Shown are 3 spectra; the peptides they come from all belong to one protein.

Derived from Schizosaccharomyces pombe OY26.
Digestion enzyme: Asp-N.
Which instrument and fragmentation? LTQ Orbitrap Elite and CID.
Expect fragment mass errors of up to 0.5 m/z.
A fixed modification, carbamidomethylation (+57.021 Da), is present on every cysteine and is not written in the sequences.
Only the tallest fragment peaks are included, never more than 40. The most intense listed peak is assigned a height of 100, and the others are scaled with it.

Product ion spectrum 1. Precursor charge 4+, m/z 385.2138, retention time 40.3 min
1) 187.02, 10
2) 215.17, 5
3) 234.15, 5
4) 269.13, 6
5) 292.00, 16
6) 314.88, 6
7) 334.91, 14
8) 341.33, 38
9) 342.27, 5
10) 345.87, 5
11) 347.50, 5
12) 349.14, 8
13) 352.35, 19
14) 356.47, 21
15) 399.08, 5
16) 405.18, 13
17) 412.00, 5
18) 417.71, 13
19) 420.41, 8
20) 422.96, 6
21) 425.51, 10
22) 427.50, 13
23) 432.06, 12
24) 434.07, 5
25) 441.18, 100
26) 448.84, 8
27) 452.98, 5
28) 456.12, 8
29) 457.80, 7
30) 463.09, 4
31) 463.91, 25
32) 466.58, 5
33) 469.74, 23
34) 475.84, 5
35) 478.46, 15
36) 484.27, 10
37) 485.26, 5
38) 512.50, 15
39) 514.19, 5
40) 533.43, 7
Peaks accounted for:
  269.13 y2
  484.27 y4
  432.06 y11 3+
  478.46 b8 2+
  352.35 b9 3+
Possible sequences:
1) DERKVTPEVSKHL (confidence 0.99)

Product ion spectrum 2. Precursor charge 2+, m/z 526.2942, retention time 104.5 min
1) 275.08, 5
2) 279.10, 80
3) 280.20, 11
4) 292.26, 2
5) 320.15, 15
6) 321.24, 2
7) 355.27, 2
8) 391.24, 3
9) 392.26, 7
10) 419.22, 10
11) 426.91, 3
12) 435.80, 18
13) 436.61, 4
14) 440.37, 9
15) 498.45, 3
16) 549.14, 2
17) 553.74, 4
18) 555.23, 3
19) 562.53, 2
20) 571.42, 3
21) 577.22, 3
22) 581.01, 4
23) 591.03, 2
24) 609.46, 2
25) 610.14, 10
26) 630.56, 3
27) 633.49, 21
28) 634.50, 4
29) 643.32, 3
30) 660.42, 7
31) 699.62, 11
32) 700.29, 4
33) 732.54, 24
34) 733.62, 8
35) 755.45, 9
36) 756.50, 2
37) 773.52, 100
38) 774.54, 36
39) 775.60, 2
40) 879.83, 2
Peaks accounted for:
  279.10 y2
  392.26 y3
  633.49 y5
  732.54 y6
  440.37 y7 2+
  320.15 b3
  419.22 b4
  660.42 b6
  773.52 b7
  435.80 b8 2+
  643.32 b6-NH3
  755.45 b7-H2O
  292.26 a3
  391.24 a4
  634.50 y5 isotope
  733.62 y6 isotope
  774.54 b7 isotope
Possible sequences:
1) DGFVKILPY (confidence 0.99)

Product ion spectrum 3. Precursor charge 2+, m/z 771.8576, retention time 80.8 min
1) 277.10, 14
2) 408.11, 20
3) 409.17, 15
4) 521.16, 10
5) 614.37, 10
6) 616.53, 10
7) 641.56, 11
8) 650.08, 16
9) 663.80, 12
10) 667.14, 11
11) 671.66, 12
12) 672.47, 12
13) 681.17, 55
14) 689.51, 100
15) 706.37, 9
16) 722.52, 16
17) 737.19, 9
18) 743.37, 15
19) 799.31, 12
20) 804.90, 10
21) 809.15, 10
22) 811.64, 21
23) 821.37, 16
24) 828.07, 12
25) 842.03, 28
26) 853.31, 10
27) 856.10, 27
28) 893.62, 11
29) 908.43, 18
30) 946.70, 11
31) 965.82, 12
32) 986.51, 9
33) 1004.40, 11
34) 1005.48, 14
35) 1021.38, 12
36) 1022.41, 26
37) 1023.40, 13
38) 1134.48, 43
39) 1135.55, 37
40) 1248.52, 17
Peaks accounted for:
  409.17 y3
  821.37 y7
  908.43 y8
  1022.41 y9
  1135.55 y10
  650.08 y11 2+
  408.11 b3
  521.16 b4
  1021.38 b9
  1134.48 b10
  1248.52 b11
  689.51 b12 2+
  277.10 y2-H2O
  1004.40 b9-NH3 or y9-H2O
  1023.40 y9 isotope
Possible sequences:
1) DEYLNSGNKINEF (confidence 0.99)

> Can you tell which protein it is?
Uncharacterized peptidase C22G7.01c (SPAC22G7.01c, Q09795).

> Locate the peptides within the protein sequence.
DERKVTPEVSKHL (234-246), DGFVKILPY (247-255), DEYLNSGNKINEF (330-342).

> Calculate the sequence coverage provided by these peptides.
35/598 residues (6%).